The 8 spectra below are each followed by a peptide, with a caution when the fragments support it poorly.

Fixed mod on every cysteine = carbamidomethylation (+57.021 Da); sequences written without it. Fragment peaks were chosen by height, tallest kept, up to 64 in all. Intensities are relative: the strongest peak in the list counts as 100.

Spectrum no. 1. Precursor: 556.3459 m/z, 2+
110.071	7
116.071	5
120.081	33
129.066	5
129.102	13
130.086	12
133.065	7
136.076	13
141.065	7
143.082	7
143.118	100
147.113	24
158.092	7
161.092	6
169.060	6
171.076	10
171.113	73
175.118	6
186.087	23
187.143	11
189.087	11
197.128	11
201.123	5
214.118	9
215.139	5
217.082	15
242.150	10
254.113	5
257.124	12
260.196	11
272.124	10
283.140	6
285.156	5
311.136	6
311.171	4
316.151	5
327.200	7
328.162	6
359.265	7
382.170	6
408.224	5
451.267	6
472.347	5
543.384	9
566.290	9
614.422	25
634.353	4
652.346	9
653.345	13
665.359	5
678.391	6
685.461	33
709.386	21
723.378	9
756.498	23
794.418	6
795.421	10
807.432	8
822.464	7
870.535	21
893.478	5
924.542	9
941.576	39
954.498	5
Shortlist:
1. AVANAAAALVLK | 0.99
Share of listed intensity explained: 59%
Bonds covered: 10 of 11
Order taken from the database: A1-V2
Peak identities: y1 = 147.113 | y2 = 260.196 | y3 = 359.265 | y4 = 472.347 | y5 = 543.384 | y6 = 614.422 | y7 = 685.461 | y8 = 756.498 | y9 = 870.535 | y10 = 941.576 | b2 = 171.113 | b3 = 242.150 | y1-H2O = 129.102 | y1-NH3 = 130.086 | y10-NH3 = 924.542 | a2 = 143.118 | internal AA = 143.082 | internal AN-CO = 158.092 | internal AN = 186.087 | internal AAA = 214.118 | internal ANA = 257.124 | internal VAN = 285.156 | internal AAAL = 327.200 | internal ANAA = 328.162

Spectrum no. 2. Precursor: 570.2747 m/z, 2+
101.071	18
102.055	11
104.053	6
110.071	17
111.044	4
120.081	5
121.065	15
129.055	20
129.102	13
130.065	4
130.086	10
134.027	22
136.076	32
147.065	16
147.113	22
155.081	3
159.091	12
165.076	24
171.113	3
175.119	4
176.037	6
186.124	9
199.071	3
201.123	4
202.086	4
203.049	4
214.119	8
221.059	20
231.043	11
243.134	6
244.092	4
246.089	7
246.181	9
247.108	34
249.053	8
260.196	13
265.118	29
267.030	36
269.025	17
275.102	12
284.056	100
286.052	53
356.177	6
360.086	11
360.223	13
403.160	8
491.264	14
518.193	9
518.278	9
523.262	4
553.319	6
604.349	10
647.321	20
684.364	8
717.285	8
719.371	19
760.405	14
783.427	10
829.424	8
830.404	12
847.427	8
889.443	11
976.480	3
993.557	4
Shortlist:
1. EYQDLMNVK | 0.99
Share of listed intensity explained: 30%
Bonds covered: 7 of 8
Order taken from the database: E1-Y2
Peak identities: y1 = 147.113 | y2 = 246.181 | y3 = 360.223 | y4 = 491.264 | y5 = 604.349 | y6 = 719.371 | y7 = 847.427 | y1-H2O = 129.102 | y1-NH3 = 130.086 | y7-H2O = 829.424 | y7-NH3 = 830.404 | b2-H2O = 275.102 | b3-H2O = 403.160 | b4-H2O = 518.193 | a1 = 102.055 | a2 = 265.118 | Imm-Q = 101.071 | Imm-M = 104.053 | Imm-Y = 136.076

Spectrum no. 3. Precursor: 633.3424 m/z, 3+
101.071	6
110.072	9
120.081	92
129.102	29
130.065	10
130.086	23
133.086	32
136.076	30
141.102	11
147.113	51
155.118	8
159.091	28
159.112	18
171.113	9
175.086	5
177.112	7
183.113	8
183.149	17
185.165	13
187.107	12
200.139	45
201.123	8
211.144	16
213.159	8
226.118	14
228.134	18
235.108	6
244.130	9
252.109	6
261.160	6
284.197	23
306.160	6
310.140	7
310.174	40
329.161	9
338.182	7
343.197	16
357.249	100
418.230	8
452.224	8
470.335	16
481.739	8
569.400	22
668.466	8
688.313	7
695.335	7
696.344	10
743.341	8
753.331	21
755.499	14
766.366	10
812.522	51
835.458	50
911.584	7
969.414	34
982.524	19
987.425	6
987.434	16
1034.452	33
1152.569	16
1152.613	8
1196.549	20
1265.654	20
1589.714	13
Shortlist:
1. LSHNWDFSVGSVVIPIK | 0.99
Share of listed intensity explained: 57%
Bonds covered: 12 of 16
Order taken from the database: L1-S2, W5-D6, F7-S8, P15-I16
Peak identities: y1 = 147.113 | y3 = 357.249 | y4 = 470.335 | y5 = 569.400 | y6 = 668.466 | y7 = 755.499 | y8 = 812.522 | y9 = 911.584 | b2 = 201.123 | b3 = 338.182 | b4 = 452.224 | b6 = 753.331 | b8 = 987.434 | y1-H2O = 129.102 | y1-NH3 = 130.086 | b2-H2O = 183.113 | b8-H2O = 969.414 | internal SV-CO = 159.112 | internal IP-CO = 183.149 | internal VI-CO = 185.165 | internal SV = 187.107 | internal IP = 211.144 | internal VI = 213.159 | internal SVG-H2O = 226.118 | internal FS = 235.108 | internal SVG = 244.130 | internal HN = 252.109 | internal VGSV = 343.197 | Imm-H = 110.072 | Imm-F = 120.081 | Imm-W = 159.091

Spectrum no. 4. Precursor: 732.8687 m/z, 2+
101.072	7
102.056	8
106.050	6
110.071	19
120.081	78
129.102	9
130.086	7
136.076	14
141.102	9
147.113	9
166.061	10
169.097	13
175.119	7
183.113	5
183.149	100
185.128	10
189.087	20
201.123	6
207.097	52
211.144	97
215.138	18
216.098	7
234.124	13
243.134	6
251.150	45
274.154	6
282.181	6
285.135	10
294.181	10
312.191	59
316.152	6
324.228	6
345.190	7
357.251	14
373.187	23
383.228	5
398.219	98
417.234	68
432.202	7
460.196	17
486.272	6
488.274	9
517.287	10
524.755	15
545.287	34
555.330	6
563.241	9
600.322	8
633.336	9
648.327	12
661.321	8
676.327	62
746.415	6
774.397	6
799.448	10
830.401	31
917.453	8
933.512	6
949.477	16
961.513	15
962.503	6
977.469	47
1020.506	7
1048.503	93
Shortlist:
1. SDIDFLIDEIER | 0.50
Peak identities: y1 = 175.119 | y5 = 661.321 | y6 = 774.397 | b3 = 316.152 | b9 = 1048.503 | Imm-E = 102.056 | Imm-F = 120.081

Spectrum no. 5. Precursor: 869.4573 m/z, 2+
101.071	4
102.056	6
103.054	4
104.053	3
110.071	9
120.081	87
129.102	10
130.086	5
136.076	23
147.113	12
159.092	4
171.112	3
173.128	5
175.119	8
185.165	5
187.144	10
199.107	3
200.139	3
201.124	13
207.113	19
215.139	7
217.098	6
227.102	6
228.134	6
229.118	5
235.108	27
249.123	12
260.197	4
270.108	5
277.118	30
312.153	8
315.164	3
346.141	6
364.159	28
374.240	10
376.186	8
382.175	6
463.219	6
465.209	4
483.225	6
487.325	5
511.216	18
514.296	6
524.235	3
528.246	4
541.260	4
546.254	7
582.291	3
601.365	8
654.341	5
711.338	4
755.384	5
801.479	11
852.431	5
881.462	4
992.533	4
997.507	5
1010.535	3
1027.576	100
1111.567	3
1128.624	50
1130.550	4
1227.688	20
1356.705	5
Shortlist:
1. FSFEVTPESLNINLK | 0.99
Share of listed intensity explained: 79%
Bonds covered: 11 of 14
Order taken from the database: F1-S2, P7-E8, S9-L10
Peak identities: y1 = 147.113 | y2 = 260.197 | y3 = 374.240 | y4 = 487.325 | y5 = 601.365 | y7 = 801.479 | y9 = 1027.576 | y9 2+ = 514.296 | y10 = 1128.624 | y11 = 1227.688 | b2 = 235.108 | b3 = 382.175 | b4 = 511.216 | b6 = 711.338 | y1-H2O = 129.102 | y1-NH3 = 130.086 | y9-NH3 = 1010.535 | b2-H2O = 217.098 | b3-H2O = 364.159 | a2 = 207.113 | a4 = 483.225 | internal TP-CO = 171.112 | internal VT-CO = 173.128 | internal TP = 199.107 | internal LN-CO = 200.139 | internal VT = 201.124 | internal PE = 227.102 | internal LN = 228.134 | internal EV = 229.118 | internal FE-CO = 249.123 | internal FE = 277.118 | internal SLN = 315.164 | internal FEV = 376.186 | internal SFEV = 463.219 | internal PESLN = 541.260 | internal PESLNI = 654.341 | Imm-E = 102.056 | Imm-F = 120.081

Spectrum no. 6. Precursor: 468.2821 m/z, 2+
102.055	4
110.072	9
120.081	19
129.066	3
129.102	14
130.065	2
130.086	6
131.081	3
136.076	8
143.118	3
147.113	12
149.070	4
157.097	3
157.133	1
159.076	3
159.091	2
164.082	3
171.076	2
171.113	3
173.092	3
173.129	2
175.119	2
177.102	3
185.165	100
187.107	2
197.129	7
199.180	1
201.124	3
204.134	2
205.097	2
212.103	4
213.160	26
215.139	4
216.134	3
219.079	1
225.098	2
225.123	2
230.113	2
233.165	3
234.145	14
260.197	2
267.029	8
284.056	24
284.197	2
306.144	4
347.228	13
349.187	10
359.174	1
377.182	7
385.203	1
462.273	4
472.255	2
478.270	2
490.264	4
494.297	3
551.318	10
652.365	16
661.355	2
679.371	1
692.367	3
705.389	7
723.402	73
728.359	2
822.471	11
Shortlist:
1. LVATGFLSK | 0.99
Share of listed intensity explained: 74%
Bonds covered: 8 of 8
Order taken from the database: none
Peak identities: y1 = 147.113 | y2 = 234.145 | y3 = 347.228 | y4 = 494.297 | y5 = 551.318 | y6 = 652.365 | y7 = 723.402 | y8 = 822.471 | b2 = 213.160 | b3 = 284.197 | y1-H2O = 129.102 | y1-NH3 = 130.086 | y2-H2O = 216.134 | y7-H2O = 705.389 | a2 = 185.165 | internal TG-CO = 131.081 | internal VA-CO = 143.118 | internal TG = 159.076 | internal VA = 171.113 | internal AT = 173.092 | internal LS-CO = 173.129 | internal GF-CO = 177.102 | internal LS = 201.124 | internal GF = 205.097 | internal ATG-H2O = 212.103 | internal ATG = 230.113 | internal TGF = 306.144 | internal ATGF = 377.182 | Imm-F = 120.081

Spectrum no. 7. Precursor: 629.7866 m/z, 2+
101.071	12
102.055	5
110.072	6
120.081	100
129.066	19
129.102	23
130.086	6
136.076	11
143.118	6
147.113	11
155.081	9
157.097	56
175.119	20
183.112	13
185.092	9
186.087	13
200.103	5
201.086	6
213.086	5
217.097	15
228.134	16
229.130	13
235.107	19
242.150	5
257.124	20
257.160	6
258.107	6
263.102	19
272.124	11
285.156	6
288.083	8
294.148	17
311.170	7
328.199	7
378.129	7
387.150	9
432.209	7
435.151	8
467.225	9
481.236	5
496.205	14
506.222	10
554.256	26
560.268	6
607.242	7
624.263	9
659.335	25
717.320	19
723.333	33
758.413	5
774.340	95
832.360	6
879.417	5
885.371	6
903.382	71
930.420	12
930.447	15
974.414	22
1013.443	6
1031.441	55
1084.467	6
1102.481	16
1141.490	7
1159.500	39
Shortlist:
1. VGAGAEGYSYER | 0.99
Share of listed intensity explained: 56%
Bonds covered: 10 of 11
Order taken from the database: Y10-E11
Peak identities: y1 = 175.119 | y3 = 467.225 | y4 = 554.256 | y5 = 717.320 | y6 = 774.340 | y7 = 903.382 | y8 = 974.414 | y9 = 1031.441 | y10 = 1102.481 | y11 = 1159.500 | b2 = 157.097 | b3 = 228.134 | b4 = 285.156 | b11 = 1084.467 | y7-H2O = 885.371 | y11-H2O = 1141.490 | a2 = 129.102 | a4 = 257.160 | internal GA-CO = 101.071 | internal GA = 129.066 | internal GAG = 186.087 | internal AGA = 200.103 | internal AE = 201.086 | internal GAGA = 257.124 | internal GAE = 258.107 | Imm-E = 102.055 | Imm-Y = 136.076

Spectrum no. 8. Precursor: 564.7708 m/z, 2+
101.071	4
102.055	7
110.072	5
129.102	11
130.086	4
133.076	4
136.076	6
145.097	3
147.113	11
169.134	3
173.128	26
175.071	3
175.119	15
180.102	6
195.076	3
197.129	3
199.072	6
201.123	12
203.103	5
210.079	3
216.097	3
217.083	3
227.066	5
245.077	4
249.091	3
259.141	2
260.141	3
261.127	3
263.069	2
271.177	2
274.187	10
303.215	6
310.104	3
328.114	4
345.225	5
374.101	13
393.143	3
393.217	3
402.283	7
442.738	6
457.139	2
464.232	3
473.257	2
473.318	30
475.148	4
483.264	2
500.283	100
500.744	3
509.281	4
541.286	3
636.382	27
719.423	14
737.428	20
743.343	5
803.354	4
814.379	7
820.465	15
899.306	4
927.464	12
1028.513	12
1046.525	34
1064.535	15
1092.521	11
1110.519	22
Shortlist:
1. EDM(ox)TYAVRK | 0.99
Share of listed intensity explained: 33%
Bonds covered: 7 of 8
Order taken from the database: E1-D2
Peak identities: y1 = 147.113 | y2 = 303.215 | y3 = 402.283 | y4 = 473.318 | y5 = 636.382 | y6 = 737.428 | y7 2+ = 442.738 | b2 = 245.077 | y1-H2O = 129.102 | y1-NH3 = 130.086 | y6-H2O = 719.423 | y7-CH4SO = 820.465 | b2-H2O = 227.066 | b3-CH4SO = 328.114 | b3-H2O = 374.101 | b4-H2O = 475.148 | a1 = 102.055 | a2 = 217.083 | Imm-Y = 136.076

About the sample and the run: Sampled organism(s): Danio rerio. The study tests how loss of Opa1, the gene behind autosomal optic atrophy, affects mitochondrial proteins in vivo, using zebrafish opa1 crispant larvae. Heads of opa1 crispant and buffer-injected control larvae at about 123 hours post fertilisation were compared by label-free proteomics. The sample was digested using trypsin. Data were collected on Q Exactive. The peak lists were processed by MaxQuant, which moves fragments of known charge to their 1+ m/z.